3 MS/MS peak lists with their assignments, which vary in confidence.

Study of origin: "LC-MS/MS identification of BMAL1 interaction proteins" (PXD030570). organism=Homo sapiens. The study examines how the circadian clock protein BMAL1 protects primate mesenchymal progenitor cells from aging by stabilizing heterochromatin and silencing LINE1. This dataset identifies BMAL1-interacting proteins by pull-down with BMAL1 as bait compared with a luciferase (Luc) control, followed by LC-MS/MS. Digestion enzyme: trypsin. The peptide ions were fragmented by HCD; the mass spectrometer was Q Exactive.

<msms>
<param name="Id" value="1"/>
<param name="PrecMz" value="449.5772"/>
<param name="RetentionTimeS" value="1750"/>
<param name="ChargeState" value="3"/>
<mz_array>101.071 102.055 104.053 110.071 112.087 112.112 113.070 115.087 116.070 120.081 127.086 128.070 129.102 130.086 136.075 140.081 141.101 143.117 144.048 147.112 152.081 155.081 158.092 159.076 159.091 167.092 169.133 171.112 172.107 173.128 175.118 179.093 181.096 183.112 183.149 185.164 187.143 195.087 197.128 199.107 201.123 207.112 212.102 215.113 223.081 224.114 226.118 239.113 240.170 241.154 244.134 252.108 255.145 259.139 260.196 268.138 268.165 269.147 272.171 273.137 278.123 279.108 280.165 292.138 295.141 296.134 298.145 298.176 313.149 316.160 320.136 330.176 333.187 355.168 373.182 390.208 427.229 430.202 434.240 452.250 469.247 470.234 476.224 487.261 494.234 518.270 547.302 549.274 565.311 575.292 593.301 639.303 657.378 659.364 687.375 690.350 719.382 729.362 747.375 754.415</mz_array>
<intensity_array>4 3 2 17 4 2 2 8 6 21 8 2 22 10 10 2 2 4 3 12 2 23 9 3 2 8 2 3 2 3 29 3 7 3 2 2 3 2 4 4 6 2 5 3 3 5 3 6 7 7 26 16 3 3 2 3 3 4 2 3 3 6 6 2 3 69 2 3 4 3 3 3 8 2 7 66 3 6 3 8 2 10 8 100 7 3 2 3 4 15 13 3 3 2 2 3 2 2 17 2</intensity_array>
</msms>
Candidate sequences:
1. (cam)-THPTVPGIPGGTR - 65%
2. TH(cam)PTVPGIPGGTR - 20%
Peaks accounted for (top candidate): 175.12 y1, 333.19 y3, 390.21 y4, 487.26 y5, 244.13 y5^2, 754.42 y8, 159.08 b1, 296.13 b2, 494.23 b4, 593.30 b5, 690.35 b6, 747.38 b7, 158.09 y1-NH3, 259.14 y2-NH3, 316.16 y3-NH3, 373.18 y4-NH3, 469.25 y5-H2O, 470.23 y5-NH3, 278.12 b2-H2O, 476.22 b4-H2O, 575.29 b5-H2O, 729.36 b7-H2O, 268.14 a2, 565.31 a5, 719.38 a7, 127.09 internal-PG-CO, 143.12 internal-GI-CO, 155.08 internal-PG, 169.13 internal-VP-CO, 171.11 internal-GI, 173.13 internal-TV-CO, 181.10 internal-PT-H2O, 183.11 internal-TV-H2O, 197.13 internal-VP, 199.11 internal-PT, 201.12 internal-TV, 212.10 internal-PGG, 268.17 internal-PGI, 280.17 internal-PTV-H2O, 298.18 internal-PTV, 313.15 internal-PGGT, 452.25 internal-PTVPG, 110.07 immonium H, 112.09 immonium R-NH3

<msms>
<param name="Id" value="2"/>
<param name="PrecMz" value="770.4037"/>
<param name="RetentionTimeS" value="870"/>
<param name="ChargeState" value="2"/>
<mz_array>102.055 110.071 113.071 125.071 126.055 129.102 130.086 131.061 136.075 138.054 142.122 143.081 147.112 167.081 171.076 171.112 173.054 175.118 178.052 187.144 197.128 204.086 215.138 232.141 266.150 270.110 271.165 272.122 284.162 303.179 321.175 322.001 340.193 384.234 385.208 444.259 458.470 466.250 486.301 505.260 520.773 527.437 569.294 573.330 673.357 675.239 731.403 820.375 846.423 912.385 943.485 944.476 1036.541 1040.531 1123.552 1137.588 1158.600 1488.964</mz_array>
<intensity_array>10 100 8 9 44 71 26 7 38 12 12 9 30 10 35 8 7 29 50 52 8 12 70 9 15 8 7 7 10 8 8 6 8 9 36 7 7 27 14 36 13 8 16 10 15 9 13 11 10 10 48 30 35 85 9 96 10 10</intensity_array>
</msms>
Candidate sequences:
1. ITSTPPPDASSPGGKK - 99%
Calculated monoisotopic mass: 1538.7940 Da | Bond coverage: 9 of 15 | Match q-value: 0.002 | Termini: one end was not made by the enzyme | Residues whose order the peaks leave open: I1-T2, S3-T4, A9-S10, P12-K15
Peaks accounted for: 147.11 y1, 486.30 y5, 573.33 y6, 731.40 y8, 846.42 y9, 943.49 y10, 1040.53 y11, 520.77 y11^2, 1137.59 y12, 569.29 y12^2, 215.14 b2, 129.10 y1-H2O, 130.09 y1-NH3, 197.13 b2-H2O, 284.16 b3-H2O, 385.21 b4-H2O, 187.14 a2, 272.12 internal-SSP

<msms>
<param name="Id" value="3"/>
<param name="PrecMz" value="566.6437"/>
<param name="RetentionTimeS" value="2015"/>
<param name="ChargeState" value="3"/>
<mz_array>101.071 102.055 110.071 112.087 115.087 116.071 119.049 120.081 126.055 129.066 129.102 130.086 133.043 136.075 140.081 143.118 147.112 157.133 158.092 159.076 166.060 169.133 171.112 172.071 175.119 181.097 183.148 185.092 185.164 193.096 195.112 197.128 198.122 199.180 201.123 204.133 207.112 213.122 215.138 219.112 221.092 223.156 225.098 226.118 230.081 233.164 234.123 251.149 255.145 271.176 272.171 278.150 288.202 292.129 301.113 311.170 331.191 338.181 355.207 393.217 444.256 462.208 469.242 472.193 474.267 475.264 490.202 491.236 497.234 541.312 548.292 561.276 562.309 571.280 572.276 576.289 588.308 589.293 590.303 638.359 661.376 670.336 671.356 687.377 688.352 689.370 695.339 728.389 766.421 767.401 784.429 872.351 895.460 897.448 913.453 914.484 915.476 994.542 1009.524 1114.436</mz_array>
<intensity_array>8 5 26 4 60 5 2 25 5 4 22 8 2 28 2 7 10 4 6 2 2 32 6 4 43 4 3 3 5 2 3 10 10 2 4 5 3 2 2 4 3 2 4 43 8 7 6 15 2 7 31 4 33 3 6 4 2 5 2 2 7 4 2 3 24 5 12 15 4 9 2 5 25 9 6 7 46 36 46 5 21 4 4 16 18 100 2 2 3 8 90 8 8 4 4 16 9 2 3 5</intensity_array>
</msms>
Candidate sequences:
1. LHSH(ox)VVPQPVNGEIR - 90%
Calculated monoisotopic mass: 1696.9009 Da | Bond coverage: 11 of 14 | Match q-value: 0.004 | Residues whose order the peaks leave open: L1-H2, P7-Q8, G12-E13
Peaks accounted for: 175.12 y1, 288.20 y2, 474.27 y4, 588.31 y5, 687.38 y6, 784.43 y7, 251.15 b2, 338.18 b3, 491.24 b4, 590.30 b5, 689.37 b6, 914.48 b8, 158.09 y1-NH3, 271.18 y2-NH3, 571.28 y5-NH3, 766.42 y7-H2O, 767.40 y7-NH3, 895.46 y8-NH3, 671.36 b6-H2O, 897.45 b8-NH3, 223.16 a2, 562.31 a5, 661.38 a6, 169.13 internal-VP-CO, 172.07 internal-NG, 197.13 internal-VP, 198.12 internal-PQ-CO, 225.10 internal-HS, 226.12 internal-PQ, 301.11 internal-NGE, 311.17 internal-PVN, 497.23 internal-PVNGE, 101.07 immonium Q, 102.06 immonium E, 110.07 immonium H, 112.09 immonium R-NH3